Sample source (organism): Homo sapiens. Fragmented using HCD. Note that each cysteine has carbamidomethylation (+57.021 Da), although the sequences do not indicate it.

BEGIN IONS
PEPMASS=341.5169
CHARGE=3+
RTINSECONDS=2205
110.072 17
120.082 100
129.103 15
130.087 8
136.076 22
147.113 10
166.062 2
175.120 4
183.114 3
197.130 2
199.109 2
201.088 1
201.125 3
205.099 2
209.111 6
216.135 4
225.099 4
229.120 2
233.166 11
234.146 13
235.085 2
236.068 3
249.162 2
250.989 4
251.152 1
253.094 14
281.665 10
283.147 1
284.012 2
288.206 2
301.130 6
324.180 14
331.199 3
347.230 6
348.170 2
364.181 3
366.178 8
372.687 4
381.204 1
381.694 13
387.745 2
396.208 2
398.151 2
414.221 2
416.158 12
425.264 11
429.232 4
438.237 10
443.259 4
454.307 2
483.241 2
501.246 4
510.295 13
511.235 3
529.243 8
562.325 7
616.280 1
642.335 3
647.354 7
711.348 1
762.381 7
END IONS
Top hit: FLN(deam)HYLSK (0.99)
Modifications: deamidation on N3
Chemical formula: C49H71N11O13
Theoretical neutral mass: 1021.5233 Da
Precursor mass error: +5.5 ppm
Explained intensity: 77%
Cleavages seen: 7 of 7
From protein: Prostaglandin reductase 3 (PTGR3, Q8N4Q0)
Location: 304-311
Measured neutral mass: 1021.529 Da
Residues the ladder does not order: none
Assigned peaks: 120.082 immonium F | 136.076 immonium Y | 110.072 immonium H | 129.103 y1-H2O | 324.180 y5²⁺ | 253.094 internal N(deam)H | 234.146 y2 | 381.694 y6²⁺ | 510.295 y4 | 416.158 internal N(deam)HY | 233.166 a2 | 147.113 y1 | 438.237 y7²⁺ | 529.243 internal LN(deam)HY | 130.087 y1-NH3 | 366.178 internal LN(deam)H | 647.354 y5 | 762.381 y6 | 301.130 internal HY | 347.230 y3 | 216.135 y2-H2O | 372.687 y6-H2O²⁺ | 501.246 internal HYLS | 429.232 y7-H2O²⁺ | 225.099 internal N(deam)H-CO | 201.125 internal LS | 183.114 internal LS-H2O | 229.120 internal LN(deam)